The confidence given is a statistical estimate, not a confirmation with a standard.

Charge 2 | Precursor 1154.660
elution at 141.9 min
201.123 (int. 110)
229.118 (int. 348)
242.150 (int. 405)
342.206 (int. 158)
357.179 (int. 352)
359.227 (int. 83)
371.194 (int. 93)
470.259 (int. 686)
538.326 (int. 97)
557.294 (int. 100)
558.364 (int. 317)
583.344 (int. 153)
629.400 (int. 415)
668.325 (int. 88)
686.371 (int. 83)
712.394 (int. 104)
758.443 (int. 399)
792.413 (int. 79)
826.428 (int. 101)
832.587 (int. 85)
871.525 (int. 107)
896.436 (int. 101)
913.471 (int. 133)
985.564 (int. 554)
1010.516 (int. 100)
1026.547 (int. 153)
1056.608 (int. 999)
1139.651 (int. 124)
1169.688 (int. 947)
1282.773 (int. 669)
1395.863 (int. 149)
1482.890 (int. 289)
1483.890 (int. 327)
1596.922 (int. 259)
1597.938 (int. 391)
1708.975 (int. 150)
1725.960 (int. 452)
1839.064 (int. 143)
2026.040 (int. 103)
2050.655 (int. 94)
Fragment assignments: a2 (201.12) | b2 (229.12) | internal LQ (242.15) | b3 (342.21) | internal DLQ (357.18) | internal QLE (371.19) | b4 (470.26) | y5 (558.36) | b5 (583.34) | y6 (629.40) | b6 (712.39) | y7 (758.44) | b7 (826.43) | y8 (871.53) | b8-NH3 (896.44) | b8 (913.47) | y9 (985.56) | b9 (1026.55) | y10 (1056.61) | b10 (1139.65) | y11 (1169.69) | y12 (1282.77) | y13 (1395.86) | y14 (1482.89) | y14 13C (1483.89) | y15 (1596.92) | y15 13C (1597.94) | y16-NH3 (1708.98) | y16 (1725.96) | y17 (1839.06)
Putative IDs: {"LDLQLENSLLLANLEAGQLLK": 0.99}
Mods: none | Monoisotopic mass: 2307.3050 Da | Share of listed intensity explained: 91% | Source protein: histidine kinase (B9G79_02235, A0A1Z3N4R2) | Residues: 133-153 | Neutral mass: 2307.305 Da | Residues whose order the peaks leave open: L1-D2, G17-K21

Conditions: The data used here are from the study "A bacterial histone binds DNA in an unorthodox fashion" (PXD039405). Proteins were subjected to digestion with trypsin. The fragmentation method was HCD.